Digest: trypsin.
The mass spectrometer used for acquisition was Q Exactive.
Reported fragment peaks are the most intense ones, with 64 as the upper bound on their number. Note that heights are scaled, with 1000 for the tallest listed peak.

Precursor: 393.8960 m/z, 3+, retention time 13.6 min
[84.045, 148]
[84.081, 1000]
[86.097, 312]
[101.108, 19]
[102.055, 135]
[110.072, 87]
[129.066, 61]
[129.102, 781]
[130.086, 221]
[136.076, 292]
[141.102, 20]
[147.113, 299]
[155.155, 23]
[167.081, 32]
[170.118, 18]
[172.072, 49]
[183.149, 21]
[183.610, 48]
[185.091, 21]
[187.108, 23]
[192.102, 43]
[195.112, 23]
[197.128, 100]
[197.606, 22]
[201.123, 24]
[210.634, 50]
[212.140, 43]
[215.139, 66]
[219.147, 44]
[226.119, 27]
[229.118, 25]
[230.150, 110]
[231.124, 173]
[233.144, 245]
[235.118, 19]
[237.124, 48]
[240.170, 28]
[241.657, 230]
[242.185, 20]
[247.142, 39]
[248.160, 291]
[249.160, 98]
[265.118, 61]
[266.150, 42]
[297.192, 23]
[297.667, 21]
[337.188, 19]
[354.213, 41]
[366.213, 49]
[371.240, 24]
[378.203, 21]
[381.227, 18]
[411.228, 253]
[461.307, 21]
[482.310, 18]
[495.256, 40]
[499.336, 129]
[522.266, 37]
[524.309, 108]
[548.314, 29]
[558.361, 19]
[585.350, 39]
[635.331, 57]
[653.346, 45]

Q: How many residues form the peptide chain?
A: The peptide has 10 residues.

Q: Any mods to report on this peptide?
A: No, there is none to report.

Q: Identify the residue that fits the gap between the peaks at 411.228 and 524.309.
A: Gap 113.081: leucine or isoleucine (L/I), residue mass 113.084.

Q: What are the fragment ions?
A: 84.05 imm(E-H2O), 84.08 imm(K-NH3), 86.10 imm(L/I), 101.11 a1, 102.06 imm(E), 129.10 b2++, 130.09 y1-NH3, 136.08 imm(Y), 147.11 y1, 172.07 internal-GN, 201.12 internal-VE-CO, 229.12 internal-VE, 230.15 y2-H2O, 237.12 internal-YT-CO, 240.17 b2-NH3, 248.16 y2, 265.12 internal-YT, 297.19 b3-NH3, 378.20 internal-IYT, 411.23 y3, 524.31 y4, 653.35 y5

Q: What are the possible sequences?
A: KKGNVEIYTK (very high, 99%)

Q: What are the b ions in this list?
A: b2.